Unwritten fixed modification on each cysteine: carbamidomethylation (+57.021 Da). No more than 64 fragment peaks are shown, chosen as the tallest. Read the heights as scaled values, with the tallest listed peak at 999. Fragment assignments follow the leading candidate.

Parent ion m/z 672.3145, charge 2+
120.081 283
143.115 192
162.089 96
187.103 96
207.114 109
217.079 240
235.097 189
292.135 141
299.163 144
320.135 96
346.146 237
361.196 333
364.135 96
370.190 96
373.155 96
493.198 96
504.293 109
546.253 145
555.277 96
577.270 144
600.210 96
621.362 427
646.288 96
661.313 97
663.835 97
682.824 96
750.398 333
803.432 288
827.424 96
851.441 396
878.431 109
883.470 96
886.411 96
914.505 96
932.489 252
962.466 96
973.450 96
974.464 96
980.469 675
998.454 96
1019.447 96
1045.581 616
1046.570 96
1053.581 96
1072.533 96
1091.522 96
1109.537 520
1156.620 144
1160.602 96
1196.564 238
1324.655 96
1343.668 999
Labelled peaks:
- y2, 361.196
- y4, 621.362
- y5, 750.398
- y6, 851.441
- y7, 980.469
- y8, 1109.537
- y8++, 555.277
- y9, 1196.564
- b4, 493.198
- y7-H2O, 962.466
- y8-H2O, 1091.522
- y8-H2O++, 546.253
- b3-H2O, 346.146
- a2, 207.114
- immonium F, 120.081
Ranking:
#1 FSEETEFLWR, probability 99%
Modifications: none
Calculated mass: 1342.6194 Da
Precursor mass error: -3.7 ppm
Intensity explained: 41%
Backbone bonds with an ion: 7 of 9
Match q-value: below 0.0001
From protein: Regulator of microtubule dynamics protein 2 (Rmdn2, Q8BSE0)
Taxon: Mus musculus
Neutral mass: 1342.614 Da
Stretches of unproven order: F7-L8, W9-R10

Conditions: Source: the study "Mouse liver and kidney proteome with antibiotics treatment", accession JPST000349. Species of origin: Mus musculus. Cleavage enzyme: trypsin. Note that the instrument was TripleTOF 5600.